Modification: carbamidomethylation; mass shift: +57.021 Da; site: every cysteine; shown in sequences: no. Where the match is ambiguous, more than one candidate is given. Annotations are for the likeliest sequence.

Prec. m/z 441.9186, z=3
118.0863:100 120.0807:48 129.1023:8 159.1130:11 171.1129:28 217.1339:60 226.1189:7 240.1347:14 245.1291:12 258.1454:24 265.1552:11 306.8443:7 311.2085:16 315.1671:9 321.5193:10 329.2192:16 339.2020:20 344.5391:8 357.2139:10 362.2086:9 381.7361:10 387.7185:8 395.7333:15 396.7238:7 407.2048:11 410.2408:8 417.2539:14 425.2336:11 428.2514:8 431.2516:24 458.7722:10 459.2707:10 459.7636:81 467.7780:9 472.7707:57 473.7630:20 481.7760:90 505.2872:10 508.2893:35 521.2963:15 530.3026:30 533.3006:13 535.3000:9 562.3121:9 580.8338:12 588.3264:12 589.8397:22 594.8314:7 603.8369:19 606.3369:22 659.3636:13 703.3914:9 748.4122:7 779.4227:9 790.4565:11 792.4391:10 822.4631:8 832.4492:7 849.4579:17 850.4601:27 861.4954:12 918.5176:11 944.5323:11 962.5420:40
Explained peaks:
118.0863 → y1
265.1552 → y2
362.2086 → y3
171.1129 → b2
258.1454 → b3
357.2139 → b4
428.2514 → b5
790.4565 → b8
395.7333 → b8++
861.4954 → b9
431.2516 → b9++
962.5420 → b10
481.7760 → b10++
530.3026 → b11++
603.8369 → b12++
240.1347 → b3-H2O
339.2020 → b4-H2O
410.2408 → b5-H2O
944.5323 → b10-H2O
472.7707 → b10-H2O++
521.2963 → b11-H2O++
594.8314 → b12-H2O++
329.2192 → a4
217.1339 → int PF-CO
245.1291 → int PF
315.1671 → int GSVA
407.2048 → int PHAT
120.0807 → imm F
Plausible peptides:
#1 LGSVAKPHATPFV (confidence 0.99)
Molecular formula: C62H98N16O16
Calculated monoisotopic mass: 1322.7347 Da
Precursor error: -0.5 ppm
Explained intensity: 59%
Cleavages seen: 9 of 12
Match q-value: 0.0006
Protein: Glycine--tRNA ligase (glyQS, A0A0D8FUN0)
Protein positions: 432-444
Neutral mass: 1322.734 Da

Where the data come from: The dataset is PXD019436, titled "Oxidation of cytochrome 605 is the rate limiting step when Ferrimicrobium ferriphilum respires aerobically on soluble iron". Organism(s): Ferrimicrobium acidiphilum DSM 19497. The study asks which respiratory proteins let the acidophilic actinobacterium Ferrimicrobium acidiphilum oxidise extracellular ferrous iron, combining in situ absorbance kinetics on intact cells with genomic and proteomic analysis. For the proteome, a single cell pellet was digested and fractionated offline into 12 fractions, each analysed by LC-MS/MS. Sample details: strain: DSM 19497; material: cells. Peptides were generated by digestion with trypsin. Instrument and fragmentation method: Orbitrap Fusion, HCD.